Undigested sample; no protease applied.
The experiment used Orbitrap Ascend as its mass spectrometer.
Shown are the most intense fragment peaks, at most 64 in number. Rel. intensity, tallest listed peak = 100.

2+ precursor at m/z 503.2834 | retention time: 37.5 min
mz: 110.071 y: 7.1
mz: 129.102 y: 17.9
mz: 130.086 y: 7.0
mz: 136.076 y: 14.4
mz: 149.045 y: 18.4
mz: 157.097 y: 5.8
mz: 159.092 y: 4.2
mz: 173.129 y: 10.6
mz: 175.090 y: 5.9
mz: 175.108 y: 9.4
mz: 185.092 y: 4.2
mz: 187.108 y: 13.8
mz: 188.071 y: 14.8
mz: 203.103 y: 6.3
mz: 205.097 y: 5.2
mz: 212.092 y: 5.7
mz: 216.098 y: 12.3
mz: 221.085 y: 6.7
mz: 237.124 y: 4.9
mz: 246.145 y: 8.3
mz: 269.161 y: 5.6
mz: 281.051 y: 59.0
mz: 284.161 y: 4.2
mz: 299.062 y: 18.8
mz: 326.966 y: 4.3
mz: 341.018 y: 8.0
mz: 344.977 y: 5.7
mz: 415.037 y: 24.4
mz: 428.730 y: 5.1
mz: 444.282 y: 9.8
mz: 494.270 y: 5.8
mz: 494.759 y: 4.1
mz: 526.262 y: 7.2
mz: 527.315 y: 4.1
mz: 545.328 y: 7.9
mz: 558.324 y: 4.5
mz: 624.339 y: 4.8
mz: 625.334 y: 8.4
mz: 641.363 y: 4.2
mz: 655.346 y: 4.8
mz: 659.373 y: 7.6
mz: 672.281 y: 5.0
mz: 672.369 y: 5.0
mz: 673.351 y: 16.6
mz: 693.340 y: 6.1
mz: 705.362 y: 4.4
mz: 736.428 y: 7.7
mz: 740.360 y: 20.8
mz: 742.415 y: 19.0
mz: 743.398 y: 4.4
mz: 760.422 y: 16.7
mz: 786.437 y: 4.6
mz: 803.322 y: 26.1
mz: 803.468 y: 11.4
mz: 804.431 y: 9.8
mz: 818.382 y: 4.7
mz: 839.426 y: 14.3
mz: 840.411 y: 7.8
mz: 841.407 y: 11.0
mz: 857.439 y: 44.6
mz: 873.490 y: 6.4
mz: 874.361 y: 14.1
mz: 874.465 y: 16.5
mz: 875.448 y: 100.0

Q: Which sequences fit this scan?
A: TTKLTNTNI - almost certain

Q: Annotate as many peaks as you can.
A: a2 at 175.11, b2-H2O at 185.09, b2 at 203.10, y2 at 246.15, b8-H2O 2+ at 428.73, b4 at 444.28, b5-H2O at 527.32, b5 at 545.33, b6-H2O at 641.36, b6 at 659.37, b7-H2O at 742.42, b7-NH3 at 743.40, b7 at 760.42, y7-NH3 at 786.44, y7 at 803.47, b8-NH3 at 857.44, b8 at 874.47

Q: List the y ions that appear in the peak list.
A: y2 and y7.

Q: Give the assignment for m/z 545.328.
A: The ion b5 gives the peak at m/z 545.328; it corresponds to the first 5 residues (TTKLT), charge 1+.

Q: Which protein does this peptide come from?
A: Cytochrome c oxidase subunit 2 (MT-CO2, P00403), residues 47 to 55.

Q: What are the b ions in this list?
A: b2, b4, b5, b6, b7 and b8.